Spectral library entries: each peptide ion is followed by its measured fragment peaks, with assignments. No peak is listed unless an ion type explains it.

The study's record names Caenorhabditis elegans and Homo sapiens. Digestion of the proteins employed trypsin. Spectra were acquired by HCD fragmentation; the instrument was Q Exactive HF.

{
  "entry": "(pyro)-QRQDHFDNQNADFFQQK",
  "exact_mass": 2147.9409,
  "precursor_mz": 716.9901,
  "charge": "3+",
  "peakList": {"997.482": [26, "y8"], "910.384": [36, "b7"], "883.435": [29, "y7"], "812.389": [30, "y6"], "726.800": [77, "b12 2+"], "711.318": [24, "precursor-NH3 3+"], "697.373": [28, "y5"], "648.285": [100, "b5"], "633.766": [47, "b10 2+"], "625.252": [29, "b10-NH3 2+"], "576.744": [39, "b9 2+"], "550.300": [30, "y4"], "512.716": [59, "b8 2+"], "511.224": [69, "b4"], "455.694": [95, "b7 2+"], "386.203": [31, "y3-NH3"], "324.647": [53, "b5 2+"], "275.172": [24, "y2"], "258.145": [52, "y2-NH3"], "257.161": [28, "y2-H2O"]}
}
Confidence: high, 99%

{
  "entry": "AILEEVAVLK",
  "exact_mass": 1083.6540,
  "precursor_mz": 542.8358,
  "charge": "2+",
  "peakList": {"900.544": [16, "y8"], "787.457": [15, "y7"], "658.418": [11, "y6"], "529.367": [5, "y5"], "430.302": [10, "y4"], "429.197": [8, "int EEVA"], "372.177": [7, "int LEE"], "359.266": [7, "y3"], "358.161": [5, "int EEV"], "340.151": [4, "int EEV-H2O"], "300.156": [5, "int EVA"], "260.197": [12, "y2"], "243.134": [13, "int LE"], "215.140": [13, "int LE-CO"], "185.129": [36, "b2"], "171.113": [6, "int VA"], "157.134": [91, "a2"], "147.113": [16, "y1"], "143.118": [8, "int VA-CO"], "130.087": [7, "y1-NH3"], "129.102": [12, "y1-H2O"], "102.055": [6, "Imm-E"], "86.097": [100, "Imm-L/I"], "84.082": [8, "Imm-K-NH3"], "84.045": [5, "Imm-E-H2O"]}
}
Confidence: high, 99%

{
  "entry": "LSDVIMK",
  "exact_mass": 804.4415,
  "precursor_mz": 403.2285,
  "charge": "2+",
  "peakList": {"692.367": [7, "y6"], "415.220": [4, "b4"], "391.234": [3, "y3"], "302.134": [10, "int SDV"], "278.152": [10, "y2"], "201.123": [9, "b2"], "183.113": [4, "b2-H2O"], "173.129": [8, "a2"], "147.113": [21, "y1"], "130.087": [9, "y1-NH3"], "129.102": [21, "y1-H2O"], "88.040": [3, "Imm-D"], "86.097": [100, "Imm-L/I"], "84.081": [14, "Imm-K-NH3"], "72.082": [10, "Imm-V"]}
}
Confidence: fairly high, 95%

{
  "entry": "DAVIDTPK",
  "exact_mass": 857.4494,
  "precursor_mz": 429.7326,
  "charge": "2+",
  "peakList": {"672.390": [25, "y6"], "573.324": [37, "y5"], "555.311": [8, "y5-H2O"], "460.240": [26, "y4"], "442.233": [13, "y4-H2O"], "345.212": [22, "y3"], "286.141": [11, "b3"], "244.165": [83, "y2"], "229.119": [8, "int ID"], "226.154": [12, "y2-H2O"], "213.160": [10, "int VI"], "187.072": [68, "b2"], "185.165": [19, "int VI-CO"], "159.076": [100, "a2"], "147.113": [37, "y1"], "130.087": [17, "y1-NH3"], "129.103": [26, "y1-H2O"], "88.040": [11, "a1"], "86.097": [77, "Imm-L/I"], "84.081": [17, "Imm-K-NH3"], "72.081": [76, "Imm-V"], "70.066": [8, "Imm-P"]}
}
Confidence: high, 99%